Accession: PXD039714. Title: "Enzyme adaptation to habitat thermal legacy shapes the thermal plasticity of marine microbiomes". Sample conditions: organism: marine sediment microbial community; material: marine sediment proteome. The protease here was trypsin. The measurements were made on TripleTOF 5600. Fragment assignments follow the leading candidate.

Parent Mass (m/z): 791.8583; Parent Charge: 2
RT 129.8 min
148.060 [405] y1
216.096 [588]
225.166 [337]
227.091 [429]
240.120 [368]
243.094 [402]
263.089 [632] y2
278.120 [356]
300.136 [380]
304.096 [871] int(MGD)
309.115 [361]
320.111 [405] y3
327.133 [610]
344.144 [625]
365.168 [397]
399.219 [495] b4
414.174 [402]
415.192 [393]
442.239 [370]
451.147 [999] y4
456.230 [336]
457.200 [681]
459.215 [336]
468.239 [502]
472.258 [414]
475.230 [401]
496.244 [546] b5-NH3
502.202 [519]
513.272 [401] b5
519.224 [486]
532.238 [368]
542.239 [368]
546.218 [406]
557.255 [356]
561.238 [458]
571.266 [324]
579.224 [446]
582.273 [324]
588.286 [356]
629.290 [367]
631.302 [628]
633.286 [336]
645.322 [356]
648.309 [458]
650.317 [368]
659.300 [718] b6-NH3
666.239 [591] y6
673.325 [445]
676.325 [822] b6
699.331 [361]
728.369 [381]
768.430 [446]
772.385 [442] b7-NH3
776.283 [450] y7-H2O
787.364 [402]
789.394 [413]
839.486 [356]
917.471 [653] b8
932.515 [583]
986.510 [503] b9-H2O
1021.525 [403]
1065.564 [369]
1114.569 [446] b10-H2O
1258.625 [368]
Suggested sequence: VGIENYLQSQMGDE, uncertain, 50%; or VGLENYLQSQMGDE, uncertain, 50%
Precursor neutral mass: 1581.702 Da